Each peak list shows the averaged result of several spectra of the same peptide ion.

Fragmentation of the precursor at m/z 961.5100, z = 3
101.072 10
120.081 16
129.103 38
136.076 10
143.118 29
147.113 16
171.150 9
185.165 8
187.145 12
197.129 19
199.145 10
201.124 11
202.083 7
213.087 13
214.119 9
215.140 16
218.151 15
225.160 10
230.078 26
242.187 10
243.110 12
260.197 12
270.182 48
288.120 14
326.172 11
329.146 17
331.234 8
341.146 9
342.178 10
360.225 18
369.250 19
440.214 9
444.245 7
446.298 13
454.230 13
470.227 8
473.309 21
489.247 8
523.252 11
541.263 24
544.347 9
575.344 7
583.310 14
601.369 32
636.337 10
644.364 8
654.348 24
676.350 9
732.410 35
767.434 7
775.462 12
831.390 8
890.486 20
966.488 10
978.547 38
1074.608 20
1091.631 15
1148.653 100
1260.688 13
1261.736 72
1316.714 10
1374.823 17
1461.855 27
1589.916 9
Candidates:
1) DM[Oxidation]GGGFLQKLTEGASILGLFVMGALVNK 90%
Theoretical neutral mass: 2881.5082 Da | Intensity explained: 53% | Backbone bonds with an ion: 13 of 27 | Protein match: PTS system mannose-specific EIID component (manZ, P69805) | Protein positions: 179-206
Peak assignments:
101.072 10 imm. Q
120.081 16 imm. F
129.103 38 y1-H2O
136.076 10 ?
143.118 29 ?
147.113 16 y1
171.150 9 ?
185.165 8 ?
187.145 12 LT-CO internal
197.129 19 LT-H2O internal
199.145 10 ?
201.124 11 SI internal
202.083 7 ?
213.087 13 ?
214.119 9 VN internal
215.140 16 LT internal
218.151 15 ?
225.160 10 ?
230.078 26 ?
242.187 10 KL internal
243.110 12 ?
260.197 12 ?
270.182 48 ?
288.120 14 TEG internal
326.172 11 ?
329.146 17 ?
331.234 8 ?
341.146 9 ?
342.178 10 ?
360.225 18 y3
369.250 19 ?
440.214 9 ?
444.245 7 ?
446.298 13 ?
454.230 13 ?
470.227 8 ?
473.309 21 y4
489.247 8 ?
523.252 11 ?
541.263 24 ?
544.347 9 y5
575.344 7 ?
583.310 14 ?
601.369 32 y6
636.337 10 ?
644.364 8 ?
654.348 24 ?
676.350 9 ?
732.410 35 y7
767.434 7 ?
775.462 12 ?
831.390 8 ?
890.486 20 ?
966.488 10 ?
978.547 38 y9
1074.608 20 y10-NH3
1091.631 15 y10
1148.653 100 y11
1260.688 13 ?
1261.736 72 y12
1316.714 10 ?
1374.823 17 y13
1461.855 27 y14
1589.916 9 y16

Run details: Organism: Escherichia coli. Fragmentation by HCD.